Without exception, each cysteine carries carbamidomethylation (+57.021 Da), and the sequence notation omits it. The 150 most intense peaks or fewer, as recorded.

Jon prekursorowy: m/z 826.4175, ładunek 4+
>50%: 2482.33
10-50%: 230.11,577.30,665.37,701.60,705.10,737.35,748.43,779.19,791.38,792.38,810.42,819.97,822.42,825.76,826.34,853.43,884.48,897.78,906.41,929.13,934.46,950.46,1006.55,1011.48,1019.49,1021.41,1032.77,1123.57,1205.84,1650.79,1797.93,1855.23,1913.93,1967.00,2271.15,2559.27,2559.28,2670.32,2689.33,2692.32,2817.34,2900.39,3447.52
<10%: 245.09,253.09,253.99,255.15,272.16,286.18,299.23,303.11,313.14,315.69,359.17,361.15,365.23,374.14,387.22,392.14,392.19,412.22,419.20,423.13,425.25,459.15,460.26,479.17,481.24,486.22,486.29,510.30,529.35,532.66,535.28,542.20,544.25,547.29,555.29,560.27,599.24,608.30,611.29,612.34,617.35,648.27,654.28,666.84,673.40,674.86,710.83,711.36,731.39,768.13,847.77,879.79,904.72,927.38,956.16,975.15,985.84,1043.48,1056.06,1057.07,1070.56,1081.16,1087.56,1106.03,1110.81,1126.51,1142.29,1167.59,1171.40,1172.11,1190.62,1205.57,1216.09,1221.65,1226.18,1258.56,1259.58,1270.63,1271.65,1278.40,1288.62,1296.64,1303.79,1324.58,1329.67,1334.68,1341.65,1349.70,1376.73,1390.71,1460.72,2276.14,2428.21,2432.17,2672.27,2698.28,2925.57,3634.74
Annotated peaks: y6 at 791.38, y7 +D at 906.41, y8 +I at 1019.49, y15 at 1797.93, y17(2+) +TI at 1006.55, y18(2+) +V at 1056.06, y19 +C at 2271.15, y21(3+) +SA at 810.42, y22(3+) +E at 853.43, y23 +M at 2689.33, y24 +Q at 2817.34, b3 +VTA at 272.16, b5 +LT at 486.29, y14-NH3(2+) at 822.42, y22-H2O(2+) at 1270.63, y23-NH3 at 2672.27, y25-H2O at 2900.39, b22-NH3(2+) at 1190.62, TAL internal at 286.18, TQM internal at 361.15, TALT internal at 387.22
Likeliest peptide: VTALTQMESACVTIHEALKTVIDSQTHYR (confidence 90%)
Chemical formula: C141H232N40O47S2
Calculated monoisotopic mass: 3301.6435 Da
Precursor mass error: -0.8 ppm
Matched intensity: 22%
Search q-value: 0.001
Taxon: Mus musculus
Order taken from the database: V1-A3, L4-T5, S9-A10, T13-I14, H15-V21, S24-R29

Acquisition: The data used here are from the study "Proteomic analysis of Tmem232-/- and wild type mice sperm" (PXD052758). The sample analysed here came from Mus musculus. Conditions of this sample: material: sperm from caudal epididymis; time: 8 weeks old; multiplexed genotypes: Tmem232 knockout and wild type. Proteolytic enzyme: trypsin. Data were collected on timsTOF Pro. The peak lists were processed by MaxQuant, which moves fragments of known charge to their 1+ m/z.